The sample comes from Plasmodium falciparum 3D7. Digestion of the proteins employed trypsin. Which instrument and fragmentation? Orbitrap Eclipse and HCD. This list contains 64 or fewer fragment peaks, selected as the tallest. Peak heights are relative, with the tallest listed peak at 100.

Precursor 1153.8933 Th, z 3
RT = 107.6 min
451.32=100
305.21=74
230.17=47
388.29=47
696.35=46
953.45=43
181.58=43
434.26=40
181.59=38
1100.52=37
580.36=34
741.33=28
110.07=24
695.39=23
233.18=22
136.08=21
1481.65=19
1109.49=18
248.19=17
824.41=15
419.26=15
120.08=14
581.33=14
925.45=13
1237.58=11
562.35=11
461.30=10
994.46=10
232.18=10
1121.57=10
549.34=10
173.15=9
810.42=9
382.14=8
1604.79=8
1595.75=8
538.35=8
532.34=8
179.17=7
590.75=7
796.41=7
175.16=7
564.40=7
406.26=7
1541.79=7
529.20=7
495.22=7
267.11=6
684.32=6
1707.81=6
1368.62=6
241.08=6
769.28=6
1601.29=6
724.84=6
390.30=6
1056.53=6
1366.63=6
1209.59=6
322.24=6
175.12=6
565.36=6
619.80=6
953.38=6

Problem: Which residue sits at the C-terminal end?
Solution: Residue: lysine (K).

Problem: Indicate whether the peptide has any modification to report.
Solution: Modified: yes (a TMTpro tag on the N-terminus, a TMTpro tag on K13, phosphorylation on S15 and a TMTpro tag on K20).

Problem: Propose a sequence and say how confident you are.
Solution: [TMTpro]-EFDQEFHEDILLK[TMTpro]DS[Phospho]DDDEK[TMTpro]
Confidence: 0.99
Close rivals: none close

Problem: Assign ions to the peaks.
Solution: 451.32 y1 | 580.36 y2 | 695.39 y3 | 810.42 y4 | 925.45 y5 | 434.26 b1 | 581.33 b2 | 696.35 b3 | 824.41 b4 | 953.45 b5 | 1100.52 b6 | 1237.58 b7 | 1366.63 b8 | 1481.65 b9 | 741.33 b9^2 | 1707.81 b11 | 562.35 y2-H2O | 994.46 y6-H3PO4 | 1109.49 y7-H3PO4 | 1541.79 y8-H3PO4 | 406.26 a1 | 796.41 a4 | 1209.59 a7 | 267.11 int HE | 382.14 int HED | 495.22 int HEDI | 529.20 int FHED | 110.07 H immonium | 120.08 F immonium | 305.21 cleaved tag

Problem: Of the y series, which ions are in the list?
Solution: y1, y2, y3, y4 and y5.